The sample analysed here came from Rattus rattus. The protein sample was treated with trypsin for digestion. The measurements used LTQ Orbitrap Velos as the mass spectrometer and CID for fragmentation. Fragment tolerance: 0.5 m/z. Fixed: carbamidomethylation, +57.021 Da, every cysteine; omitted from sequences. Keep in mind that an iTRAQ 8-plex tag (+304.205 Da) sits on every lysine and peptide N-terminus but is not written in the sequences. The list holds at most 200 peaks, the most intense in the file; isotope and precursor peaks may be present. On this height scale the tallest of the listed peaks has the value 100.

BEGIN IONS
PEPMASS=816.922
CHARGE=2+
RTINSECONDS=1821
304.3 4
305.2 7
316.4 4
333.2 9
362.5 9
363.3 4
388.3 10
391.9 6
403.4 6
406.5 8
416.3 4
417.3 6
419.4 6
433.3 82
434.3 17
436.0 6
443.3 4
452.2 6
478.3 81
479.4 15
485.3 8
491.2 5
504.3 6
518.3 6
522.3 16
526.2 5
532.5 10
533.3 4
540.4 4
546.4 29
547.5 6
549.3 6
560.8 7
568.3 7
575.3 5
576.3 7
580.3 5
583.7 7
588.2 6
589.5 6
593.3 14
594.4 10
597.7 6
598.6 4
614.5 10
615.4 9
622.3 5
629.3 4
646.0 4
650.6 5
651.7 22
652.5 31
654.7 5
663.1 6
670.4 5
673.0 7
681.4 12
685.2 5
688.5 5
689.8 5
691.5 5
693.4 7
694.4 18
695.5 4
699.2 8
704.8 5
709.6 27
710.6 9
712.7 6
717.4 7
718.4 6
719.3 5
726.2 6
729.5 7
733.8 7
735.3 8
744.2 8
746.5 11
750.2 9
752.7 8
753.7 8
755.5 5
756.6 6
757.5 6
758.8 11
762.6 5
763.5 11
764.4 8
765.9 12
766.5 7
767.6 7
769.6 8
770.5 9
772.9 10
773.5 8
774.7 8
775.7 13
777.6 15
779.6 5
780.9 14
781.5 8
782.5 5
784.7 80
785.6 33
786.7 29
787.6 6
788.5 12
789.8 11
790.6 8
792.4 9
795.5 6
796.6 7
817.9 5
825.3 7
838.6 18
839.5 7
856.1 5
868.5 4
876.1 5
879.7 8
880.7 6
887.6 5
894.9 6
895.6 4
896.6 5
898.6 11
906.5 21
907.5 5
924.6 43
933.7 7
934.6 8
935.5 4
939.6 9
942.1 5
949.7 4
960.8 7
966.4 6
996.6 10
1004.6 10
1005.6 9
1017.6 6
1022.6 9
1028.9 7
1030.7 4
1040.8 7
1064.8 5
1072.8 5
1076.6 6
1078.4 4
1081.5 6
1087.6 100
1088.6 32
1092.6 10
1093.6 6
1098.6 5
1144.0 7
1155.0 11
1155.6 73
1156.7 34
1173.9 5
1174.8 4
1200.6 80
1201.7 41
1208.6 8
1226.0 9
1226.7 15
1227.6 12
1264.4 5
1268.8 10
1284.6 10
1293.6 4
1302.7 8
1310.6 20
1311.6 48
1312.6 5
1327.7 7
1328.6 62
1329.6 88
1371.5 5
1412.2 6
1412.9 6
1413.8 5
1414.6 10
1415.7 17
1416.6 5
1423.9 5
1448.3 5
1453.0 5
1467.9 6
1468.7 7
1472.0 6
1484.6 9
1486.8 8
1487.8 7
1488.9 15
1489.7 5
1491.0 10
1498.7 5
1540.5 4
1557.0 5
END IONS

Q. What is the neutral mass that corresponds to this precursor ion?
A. Multiplying (m/z − 1.00728) by 2 gives a neutral mass of 1631.829 Da.

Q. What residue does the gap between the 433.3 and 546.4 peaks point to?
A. Gap: 113.1 | Match: leucine or isoleucine (L/I) | Residue mass: 113.1

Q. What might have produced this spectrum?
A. QLYETTDTTTR
ID confidence: firm, 99%
Other candidates: none

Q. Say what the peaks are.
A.
b1	433.3
b1 M+1	434.3
y4	478.3
y4 M+1	479.4
a2	518.3
b2	546.4
b2 M+1	547.5
y5-H2O	575.3
y5	593.3
a3	681.4
b3-H2O	691.5
y6	694.4
y6 M+1	695.5
b3	709.6
b3 M+1	710.6
y7	795.5
b4	838.6
b4 M+1	839.5
y8-H2O	906.5
y8	924.6
b5	939.6
b6-H2O	1022.6
y9	1087.6
y9 M+1	1088.6
b7	1155.6
b7 M+1	1156.7
y10	1200.6
y10 M+1	1201.7

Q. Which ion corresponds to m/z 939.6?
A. What appears at m/z 939.6 is b5, namely the first 5 residues (QLYET), charge 1+.